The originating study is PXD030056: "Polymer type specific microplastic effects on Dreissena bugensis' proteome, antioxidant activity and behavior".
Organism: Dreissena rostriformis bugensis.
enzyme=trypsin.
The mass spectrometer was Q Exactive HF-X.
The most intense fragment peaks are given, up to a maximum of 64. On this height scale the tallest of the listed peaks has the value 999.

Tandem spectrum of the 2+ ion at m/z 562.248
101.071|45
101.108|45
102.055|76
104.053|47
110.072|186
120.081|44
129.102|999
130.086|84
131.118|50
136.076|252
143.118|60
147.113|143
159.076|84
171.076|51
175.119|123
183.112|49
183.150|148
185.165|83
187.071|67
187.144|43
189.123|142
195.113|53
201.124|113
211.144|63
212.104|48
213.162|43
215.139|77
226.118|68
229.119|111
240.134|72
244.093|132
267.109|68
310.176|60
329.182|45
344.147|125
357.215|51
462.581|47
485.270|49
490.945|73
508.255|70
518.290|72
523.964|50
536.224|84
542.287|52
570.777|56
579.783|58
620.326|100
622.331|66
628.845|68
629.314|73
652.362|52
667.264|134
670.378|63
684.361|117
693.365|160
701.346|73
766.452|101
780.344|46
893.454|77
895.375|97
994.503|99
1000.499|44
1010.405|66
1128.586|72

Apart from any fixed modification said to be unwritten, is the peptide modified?
Reportable modification: yes; carbamidomethylation on C8.

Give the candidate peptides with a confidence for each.
LDDLMNSC(+57.02)R
Match confidence: confident

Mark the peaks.
| m/z | ion |
|---|---|
| 667.264 | y5 |
| 344.147 | b3 |
| 175.119 | y1 |
| 201.124 | a2 |
| 229.119 | b2 |
| 895.375 | y7 |
| 536.224 | y4 |
| 1010.405 | y8 |
| 104.053 | imm M |
| 780.344 | y6 |

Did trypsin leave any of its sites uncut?
Zero.

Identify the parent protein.
Malate dehydrogenase (DPMN_081455, A0A9D3Y841, Dreissena polymorpha), residues 315 to 323 (shared; other genes: 1).

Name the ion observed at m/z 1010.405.
mz=1010.405; ion=y8; description=the last 8 residues (DDLMNSCR), charge 1+

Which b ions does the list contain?
b2 and b3.